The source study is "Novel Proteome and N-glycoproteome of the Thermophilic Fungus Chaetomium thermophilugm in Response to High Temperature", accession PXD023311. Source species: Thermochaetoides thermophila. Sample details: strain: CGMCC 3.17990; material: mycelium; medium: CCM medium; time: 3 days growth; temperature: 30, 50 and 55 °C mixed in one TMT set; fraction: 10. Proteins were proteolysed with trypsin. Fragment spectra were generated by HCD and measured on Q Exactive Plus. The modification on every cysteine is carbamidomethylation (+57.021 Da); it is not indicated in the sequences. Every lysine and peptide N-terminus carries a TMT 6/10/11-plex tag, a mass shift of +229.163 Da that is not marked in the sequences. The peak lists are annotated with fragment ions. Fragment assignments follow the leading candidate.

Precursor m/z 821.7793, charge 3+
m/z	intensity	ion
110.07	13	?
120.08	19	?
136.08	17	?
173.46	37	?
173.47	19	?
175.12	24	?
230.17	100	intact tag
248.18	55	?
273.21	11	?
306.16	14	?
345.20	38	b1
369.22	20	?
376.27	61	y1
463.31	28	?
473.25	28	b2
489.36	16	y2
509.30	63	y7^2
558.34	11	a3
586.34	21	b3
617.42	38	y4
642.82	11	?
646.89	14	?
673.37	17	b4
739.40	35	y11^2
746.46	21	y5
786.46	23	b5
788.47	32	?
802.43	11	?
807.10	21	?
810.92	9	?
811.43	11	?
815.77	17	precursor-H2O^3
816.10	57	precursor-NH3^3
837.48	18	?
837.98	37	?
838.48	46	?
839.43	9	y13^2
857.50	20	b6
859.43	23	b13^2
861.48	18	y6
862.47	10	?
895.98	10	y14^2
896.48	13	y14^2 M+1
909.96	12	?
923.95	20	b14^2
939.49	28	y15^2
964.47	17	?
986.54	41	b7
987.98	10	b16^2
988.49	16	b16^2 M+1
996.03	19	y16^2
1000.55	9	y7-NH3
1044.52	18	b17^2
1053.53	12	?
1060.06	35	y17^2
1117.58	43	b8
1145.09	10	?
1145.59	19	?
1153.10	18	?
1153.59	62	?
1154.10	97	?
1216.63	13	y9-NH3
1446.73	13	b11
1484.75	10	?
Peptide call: N[Deamidated]QISLAEMITDRDEGALK (confident)
Chemical formula: C99[13C]8H181N25[15N]2O36S | Bond coverage: 14 of 17 | Source protein: Putative nucleosome assembly protein (CTHT_0028090, G0S7G8) | Position in protein: 190-207 | Neutral mass: 2462.316 Da | Residues the ladder does not order: I9-D11, G15-A16